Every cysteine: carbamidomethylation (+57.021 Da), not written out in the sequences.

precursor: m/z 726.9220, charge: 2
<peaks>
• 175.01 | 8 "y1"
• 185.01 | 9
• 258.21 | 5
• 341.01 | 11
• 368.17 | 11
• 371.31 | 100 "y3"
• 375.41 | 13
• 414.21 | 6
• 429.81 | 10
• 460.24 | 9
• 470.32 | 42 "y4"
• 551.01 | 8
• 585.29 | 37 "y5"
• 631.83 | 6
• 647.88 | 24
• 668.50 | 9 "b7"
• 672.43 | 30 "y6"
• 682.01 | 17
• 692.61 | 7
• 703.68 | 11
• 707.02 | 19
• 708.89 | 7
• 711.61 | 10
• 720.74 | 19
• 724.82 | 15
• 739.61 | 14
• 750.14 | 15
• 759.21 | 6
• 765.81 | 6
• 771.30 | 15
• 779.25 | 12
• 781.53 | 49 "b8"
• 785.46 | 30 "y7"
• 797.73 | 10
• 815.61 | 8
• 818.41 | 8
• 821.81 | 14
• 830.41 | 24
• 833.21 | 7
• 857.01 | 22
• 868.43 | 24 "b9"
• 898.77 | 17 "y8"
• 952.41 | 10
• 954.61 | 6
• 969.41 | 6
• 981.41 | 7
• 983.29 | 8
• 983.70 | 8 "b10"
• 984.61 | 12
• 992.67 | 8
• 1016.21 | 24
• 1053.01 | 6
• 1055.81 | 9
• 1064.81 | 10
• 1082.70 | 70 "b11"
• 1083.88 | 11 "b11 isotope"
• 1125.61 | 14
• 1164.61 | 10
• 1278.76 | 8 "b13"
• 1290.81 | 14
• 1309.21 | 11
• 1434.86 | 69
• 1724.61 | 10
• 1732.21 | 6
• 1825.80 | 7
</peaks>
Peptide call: VLAEAALLSDVPVR (99%)
Mods: none
Elemental formula: C65H113N17O20
Calculated mass: 1451.8348 Da
Mass error: -3.7 ppm
Explained intensity: 42%
Bonds covered: 7 of 13
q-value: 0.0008
Taxon: Desulfonema magnum
Observed mass: 1451.829 Da
Stretches of unproven order: V1-A6, P12-V13

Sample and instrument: Biological source: Desulfonema magnum str. Montpellier. Experimental condition: material: cells; medium: butyrate; extract: whole-cell lysate, in-solution tryptic digest (shotgun). The peptides result from digestion with trypsin. Instrument = Bruker Daltonics amaZon series. Fragment tolerance: 0.5 m/z.